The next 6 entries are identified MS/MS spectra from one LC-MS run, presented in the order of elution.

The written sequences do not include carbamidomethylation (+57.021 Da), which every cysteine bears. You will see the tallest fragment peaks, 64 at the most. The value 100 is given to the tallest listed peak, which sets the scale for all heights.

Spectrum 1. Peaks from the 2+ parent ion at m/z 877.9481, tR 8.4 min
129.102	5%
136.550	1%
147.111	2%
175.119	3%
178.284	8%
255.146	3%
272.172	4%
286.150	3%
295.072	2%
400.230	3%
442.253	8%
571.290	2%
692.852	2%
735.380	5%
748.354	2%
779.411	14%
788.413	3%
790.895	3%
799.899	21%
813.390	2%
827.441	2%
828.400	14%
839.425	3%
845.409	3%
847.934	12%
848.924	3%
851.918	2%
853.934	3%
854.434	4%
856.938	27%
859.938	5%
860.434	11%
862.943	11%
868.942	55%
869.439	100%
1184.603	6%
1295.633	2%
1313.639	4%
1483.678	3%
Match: [+42.0106]-SRREPAANASSSGVAPR
Est. probability: 0.90
Identified fragments:
129.102	5% [?]
136.550	1% [?]
147.111	2% [?]
175.119	3% [y_1]
178.284	8% [?]
255.146	3% [y_2-NH3]
272.172	4% [y_2]
286.150	3% [b_2]
295.072	2% [?]
400.230	3% [?]
442.253	8% [b_3]
571.290	2% [b_4]
692.852	2% [?]
735.380	5% [y_15++]
748.354	2% [?]
779.411	14% [?]
788.413	3% [?]
790.895	3% [b_16++]
799.899	21% [?]
813.390	2% [?]
827.441	2% [?]
828.400	14% [?]
839.425	3% [?]
845.409	3% [?]
847.934	12% [?]
848.924	3% [?]
851.918	2% [?]
853.934	3% [?]
854.434	4% [?]
856.938	27% [?]
859.938	5% [?]
860.434	11% [?]
862.943	11% [?]
868.942	55% [parent-H2O++]
869.439	100% [parent-NH3++]
1184.603	6% [y_13]
1295.633	2% [?]
1313.639	4% [?]
1483.678	3% [?]

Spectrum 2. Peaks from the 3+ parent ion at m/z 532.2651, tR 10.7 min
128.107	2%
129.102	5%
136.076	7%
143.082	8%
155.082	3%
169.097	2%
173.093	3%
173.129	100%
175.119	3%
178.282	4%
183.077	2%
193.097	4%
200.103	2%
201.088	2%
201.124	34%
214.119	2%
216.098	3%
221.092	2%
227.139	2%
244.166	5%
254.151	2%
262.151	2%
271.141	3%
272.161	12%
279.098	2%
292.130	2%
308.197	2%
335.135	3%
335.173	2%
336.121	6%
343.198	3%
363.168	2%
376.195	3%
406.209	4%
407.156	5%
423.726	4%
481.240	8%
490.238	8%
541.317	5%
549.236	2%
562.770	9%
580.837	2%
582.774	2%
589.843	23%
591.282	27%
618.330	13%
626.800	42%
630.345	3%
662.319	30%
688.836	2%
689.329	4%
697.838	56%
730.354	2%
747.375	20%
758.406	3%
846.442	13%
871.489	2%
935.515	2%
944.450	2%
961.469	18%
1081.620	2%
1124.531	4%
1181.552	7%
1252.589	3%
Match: SLAAAGYDVEKNNSR
Est. probability: 0.99
Identified fragments:
128.107	2% [?]
129.102	5% [?]
136.076	7% [Imm-Y]
143.082	8% [int(AA)]
155.082	3% [?]
169.097	2% [?]
173.093	3% [?]
173.129	100% [a_2]
175.119	3% [y_1]
178.282	4% [?]
183.077	2% [?]
193.097	4% [int(GY-CO)]
200.103	2% [int(AAG)]
201.088	2% [?]
201.124	34% [b_2]
214.119	2% [int(AAA)]
216.098	3% [?]
221.092	2% [int(GY)]
227.139	2% [?]
244.166	5% [a_3]
254.151	2% [b_3-H2O]
262.151	2% [y_2]
271.141	3% [int(AAAG)]
272.161	12% [b_3]
279.098	2% [int(YD)]
292.130	2% [int(AGY)]
308.197	2% [?]
335.135	3% [?]
335.173	2% [?]
336.121	6% [int(GYD)]
343.198	3% [b_4]
363.168	2% [int(AAGY)]
376.195	3% [y_3]
406.209	4% [?]
407.156	5% [int(AGYD)]
423.726	4% [y_7++]
481.240	8% [y_8++]
490.238	8% [y_4]
541.317	5% [?]
549.236	2% [?]
562.770	9% [y_9++]
580.837	2% [?]
582.774	2% [y_10-NH3++]
589.843	23% [?]
591.282	27% [y_10++]
618.330	13% [y_5]
626.800	42% [y_11++]
630.345	3% [?]
662.319	30% [y_12++]
688.836	2% [y_13-H2O++]
689.329	4% [y_13-NH3++]
697.838	56% [y_13++]
730.354	2% [y_6-NH3]
747.375	20% [y_6]
758.406	3% [?]
846.442	13% [y_7]
871.489	2% [?]
935.515	2% [?]
944.450	2% [y_8-NH3]
961.469	18% [y_8]
1081.620	2% [?]
1124.531	4% [y_9]
1181.552	7% [y_10]
1252.589	3% [y_11]
Apparently also in the isolation window: EATNPPIIQEEKPK, 3+, precursor 531.95. Ions: 201.088 = b_2; 630.345 = y_5; 758.406 = y_6; 871.489 = y_7; 1081.620 = y_9

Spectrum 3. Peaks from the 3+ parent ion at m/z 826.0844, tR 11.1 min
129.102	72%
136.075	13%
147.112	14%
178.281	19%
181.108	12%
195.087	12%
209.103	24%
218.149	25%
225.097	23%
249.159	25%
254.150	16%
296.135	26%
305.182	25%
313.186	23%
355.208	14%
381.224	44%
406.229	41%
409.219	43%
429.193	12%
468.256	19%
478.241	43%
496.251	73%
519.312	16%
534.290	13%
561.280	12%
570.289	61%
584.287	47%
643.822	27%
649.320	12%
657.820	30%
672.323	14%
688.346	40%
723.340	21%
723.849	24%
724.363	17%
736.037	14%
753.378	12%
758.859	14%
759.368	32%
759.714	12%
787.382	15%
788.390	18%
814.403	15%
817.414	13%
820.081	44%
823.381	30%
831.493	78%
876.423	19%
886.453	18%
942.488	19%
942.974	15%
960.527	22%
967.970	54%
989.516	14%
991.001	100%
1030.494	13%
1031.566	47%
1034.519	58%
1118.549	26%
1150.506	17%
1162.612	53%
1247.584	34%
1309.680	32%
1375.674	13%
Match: LSAHSPGHVSGHFMAEPSKITSAK
Est. probability: 0.99
Identified fragments:
129.102	72% [y_1-H2O]
136.075	13% [?]
147.112	14% [y_1]
178.281	19% [?]
181.108	12% [int(AH-CO)]
195.087	12% [int(GH)]
209.103	24% [int(AH)]
218.149	25% [y_2]
225.097	23% [int(HS)]
249.159	25% [?]
254.150	16% [b_3-H2O]
296.135	26% [int(SAH)]
305.182	25% [y_3]
313.186	23% [int(PSK)]
355.208	14% [?]
381.224	44% [a_4]
406.229	41% [y_4]
409.219	43% [b_4]
429.193	12% [?]
468.256	19% [a_5]
478.241	43% [b_5-H2O]
496.251	73% [b_5]
519.312	16% [y_5]
534.290	13% [?]
561.280	12% [?]
570.289	61% [?]
584.287	47% [b_12++]
643.822	27% [?]
649.320	12% [?]
657.820	30% [b_13++]
672.323	14% [?]
688.346	40% [?]
723.340	21% [b_14++]
723.849	24% [?]
724.363	17% [?]
736.037	14% [?]
753.378	12% [?]
758.859	14% [b_15++]
759.368	32% [?]
759.714	12% [?]
787.382	15% [b_8]
788.390	18% [y_23+++]
814.403	15% [?]
817.414	13% [?]
820.081	44% [parent-H2O+++]
823.381	30% [b_16++]
831.493	78% [y_8]
876.423	19% [?]
886.453	18% [b_9]
942.488	19% [?]
942.974	15% [?]
960.527	22% [y_9]
967.970	54% [?]
989.516	14% [?]
991.001	100% [y_19++]
1030.494	13% [?]
1031.566	47% [y_10]
1034.519	58% [y_20++]
1118.549	26% [?]
1150.506	17% [?]
1162.612	53% [y_11]
1247.584	34% [?]
1309.680	32% [y_12]
1375.674	13% [?]

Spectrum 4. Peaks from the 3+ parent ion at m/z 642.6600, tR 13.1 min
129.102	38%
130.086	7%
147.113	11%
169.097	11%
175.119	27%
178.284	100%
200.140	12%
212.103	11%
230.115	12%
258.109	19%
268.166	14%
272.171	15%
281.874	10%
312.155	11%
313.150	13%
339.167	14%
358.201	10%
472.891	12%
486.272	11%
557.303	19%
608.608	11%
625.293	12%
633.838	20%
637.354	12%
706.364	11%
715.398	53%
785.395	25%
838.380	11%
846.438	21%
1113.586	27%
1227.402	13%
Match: QEVPSQGSPAVMPDVKEK
Est. probability: 0.90
Identified fragments:
129.102	38% [y_1-H2O]
130.086	7% [y_1-NH3]
147.113	11% [y_1]
169.097	11% [?]
175.119	27% [?]
178.284	100% [?]
200.140	12% [?]
212.103	11% [?]
230.115	12% [a_2]
258.109	19% [b_2]
268.166	14% [int(PAV)]
272.171	15% [?]
281.874	10% [?]
312.155	11% [int(PDV)]
313.150	13% [int(PSQ)]
339.167	14% [b_3-H2O]
358.201	10% [y_6++]
472.891	12% [?]
486.272	11% [?]
557.303	19% [y_10++]
608.608	11% [?]
625.293	12% [?]
633.838	20% [?]
637.354	12% [?]
706.364	11% [?]
715.398	53% [y_6]
785.395	25% [y_15++]
838.380	11% [?]
846.438	21% [y_7]
1113.586	27% [y_10]
1227.402	13% [?]

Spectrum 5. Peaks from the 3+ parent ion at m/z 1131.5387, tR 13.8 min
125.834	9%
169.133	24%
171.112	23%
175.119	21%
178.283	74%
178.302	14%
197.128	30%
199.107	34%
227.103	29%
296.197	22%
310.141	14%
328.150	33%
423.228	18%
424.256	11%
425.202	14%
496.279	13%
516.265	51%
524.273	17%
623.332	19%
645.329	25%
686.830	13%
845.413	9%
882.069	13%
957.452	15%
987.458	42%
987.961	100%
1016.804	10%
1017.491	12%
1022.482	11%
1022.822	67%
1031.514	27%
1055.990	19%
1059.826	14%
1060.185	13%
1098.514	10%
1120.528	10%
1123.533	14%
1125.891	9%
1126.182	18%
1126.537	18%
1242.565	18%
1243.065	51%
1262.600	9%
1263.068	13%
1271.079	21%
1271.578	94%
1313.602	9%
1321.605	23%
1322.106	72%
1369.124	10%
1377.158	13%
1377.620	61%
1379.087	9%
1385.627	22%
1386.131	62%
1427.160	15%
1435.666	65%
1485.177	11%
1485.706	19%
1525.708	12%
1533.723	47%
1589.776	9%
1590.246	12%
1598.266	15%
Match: TPEPVVQTGPEFHPSTSTEQPDTREPSSQAR
Est. probability: 0.90
Identified fragments:
125.834	9% [?]
169.133	24% [?]
171.112	23% [a_2]
175.119	21% [y_1]
178.283	74% [?]
178.302	14% [?]
197.128	30% [?]
199.107	34% [b_2]
227.103	29% [?]
296.197	22% [int(PVV)]
310.141	14% [b_3-H2O]
328.150	33% [b_3]
423.228	18% [?]
424.256	11% [int(PVVQ)]
425.202	14% [b_4]
496.279	13% [?]
516.265	51% [y_9++]
524.273	17% [b_5]
623.332	19% [b_6]
645.329	25% [y_6]
686.830	13% [?]
845.413	9% [?]
882.069	13% [?]
957.452	15% [?]
987.458	42% [y_18++]
987.961	100% [?]
1016.804	10% [?]
1017.491	12% [?]
1022.482	11% [y_28+++]
1022.822	67% [?]
1031.514	27% [y_9]
1055.990	19% [y_19++]
1059.826	14% [?]
1060.185	13% [?]
1098.514	10% [?]
1120.528	10% [y_20-H2O++]
1123.533	14% [?]
1125.891	9% [?]
1126.182	18% [?]
1126.537	18% [?]
1242.565	18% [y_22++]
1243.065	51% [y_22++ isotope]
1262.600	9% [?]
1263.068	13% [?]
1271.079	21% [y_23++]
1271.578	94% [?]
1313.602	9% [?]
1321.605	23% [y_24++]
1322.106	72% [?]
1369.124	10% [?]
1377.158	13% [?]
1377.620	61% [?]
1379.087	9% [?]
1385.627	22% [y_25++]
1386.131	62% [y_25++ isotope]
1427.160	15% [?]
1435.666	65% [?]
1485.177	11% [?]
1485.706	19% [?]
1525.708	12% [?]
1533.723	47% [?]
1589.776	9% [?]
1590.246	12% [?]
1598.266	15% [?]

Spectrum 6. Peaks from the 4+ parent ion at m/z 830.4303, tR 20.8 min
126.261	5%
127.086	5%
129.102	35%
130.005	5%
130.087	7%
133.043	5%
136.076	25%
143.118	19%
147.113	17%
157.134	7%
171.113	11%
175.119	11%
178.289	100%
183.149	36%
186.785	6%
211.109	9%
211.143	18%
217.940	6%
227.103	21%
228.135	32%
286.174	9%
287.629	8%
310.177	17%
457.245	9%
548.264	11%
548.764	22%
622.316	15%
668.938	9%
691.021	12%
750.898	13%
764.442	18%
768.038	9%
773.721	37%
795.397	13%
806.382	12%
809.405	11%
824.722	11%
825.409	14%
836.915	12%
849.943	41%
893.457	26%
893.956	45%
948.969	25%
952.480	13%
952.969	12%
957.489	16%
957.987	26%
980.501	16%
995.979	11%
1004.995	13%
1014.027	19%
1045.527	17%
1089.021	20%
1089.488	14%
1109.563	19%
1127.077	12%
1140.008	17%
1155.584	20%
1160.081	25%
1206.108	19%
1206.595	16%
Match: VQMPEPLLTGPEIQSPTSTEQSVTPDRKPR
Est. probability: 0.90
Identified fragments:
126.261	5% [?]
127.086	5% [?]
129.102	35% [?]
130.005	5% [?]
130.087	7% [?]
133.043	5% [?]
136.076	25% [?]
143.118	19% [?]
147.113	17% [?]
157.134	7% [?]
171.113	11% [?]
175.119	11% [y_1]
178.289	100% [?]
183.149	36% [?]
186.785	6% [?]
211.109	9% [b_2-NH3]
211.143	18% [?]
217.940	6% [?]
227.103	21% [?]
228.135	32% [b_2]
286.174	9% [?]
287.629	8% [?]
310.177	17% [?]
457.245	9% [?]
548.264	11% [?]
548.764	22% [?]
622.316	15% [?]
668.938	9% [?]
691.021	12% [?]
750.898	13% [y_13++]
764.442	18% [?]
768.038	9% [?]
773.721	37% [?]
795.397	13% [b_7]
806.382	12% [?]
809.405	11% [?]
824.722	11% [?]
825.409	14% [?]
836.915	12% [?]
849.943	41% [y_15++]
893.457	26% [y_16++]
893.956	45% [y_16++ isotope]
948.969	25% [y_17-NH3++]
952.480	13% [?]
952.969	12% [?]
957.489	16% [y_17++]
957.987	26% [y_17++ isotope]
980.501	16% [?]
995.979	11% [?]
1004.995	13% [?]
1014.027	19% [y_18++]
1045.527	17% [?]
1089.021	20% [?]
1089.488	14% [?]
1109.563	19% [?]
1127.077	12% [y_20++]
1140.008	17% [?]
1155.584	20% [y_21++]
1160.081	25% [?]
1206.108	19% [y_22++]
1206.595	16% [?]

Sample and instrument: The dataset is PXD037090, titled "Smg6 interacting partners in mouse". The sample comes from Mus musculus. Sample conditions: material: chromatoid body from testis; genotype: control (Smg6 floxed, Ngn3-Cre negative); extract: DDX4 immunoprecipitation (chromatoid body isolation). Cleavage enzyme: trypsin. Instrument: LTQ Orbitrap Elite (fragmentation by HCD).